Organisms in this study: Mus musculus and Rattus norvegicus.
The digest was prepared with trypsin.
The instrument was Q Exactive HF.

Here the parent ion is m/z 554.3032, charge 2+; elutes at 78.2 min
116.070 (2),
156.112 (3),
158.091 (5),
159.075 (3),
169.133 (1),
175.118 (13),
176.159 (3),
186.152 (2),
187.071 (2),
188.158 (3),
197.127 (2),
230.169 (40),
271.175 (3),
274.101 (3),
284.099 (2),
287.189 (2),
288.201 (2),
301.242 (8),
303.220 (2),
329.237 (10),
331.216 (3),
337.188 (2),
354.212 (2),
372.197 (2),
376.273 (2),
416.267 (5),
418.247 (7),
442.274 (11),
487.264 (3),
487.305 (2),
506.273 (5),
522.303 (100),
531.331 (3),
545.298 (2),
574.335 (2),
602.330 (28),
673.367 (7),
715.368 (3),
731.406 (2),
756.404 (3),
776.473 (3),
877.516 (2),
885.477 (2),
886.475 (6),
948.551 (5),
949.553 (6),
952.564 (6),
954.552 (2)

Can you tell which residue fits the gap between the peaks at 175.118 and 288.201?
Subtraction gives 113.083, which matches the residue mass of leucine or isoleucine (L/I) (113.084).

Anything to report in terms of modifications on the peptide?
Yes, record a TMT 6/10/11-plex tag on the N-terminus and oxidation on M6.

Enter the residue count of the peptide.
8 amino acid residues.

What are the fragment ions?
175.118 is y1 | 288.201 is y2 | 506.273 is y4 | 329.237 is b1 | 416.267 is b2 | 487.305 is b3 | 602.330 is b4 | 673.367 is b5 | 158.091 is y1-NH3 | 271.175 is y2-NH3 | 442.274 is y4-CH4SO | 715.368 is y7-CH4SO | 756.404 is b6-CH4SO | 301.242 is a1 | 574.335 is a4 | 522.303 is precursor-CH4SO^2 | 545.298 is precursor-H2O^2 | 274.101 is int(SAD) | 230.169 is tag ion

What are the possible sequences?
(tmt)-VSADAM(ox)LR
Confidence in the match: confident, 99%

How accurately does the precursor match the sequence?
Calculated m/z 554.3051 implies an error of -3.5 ppm.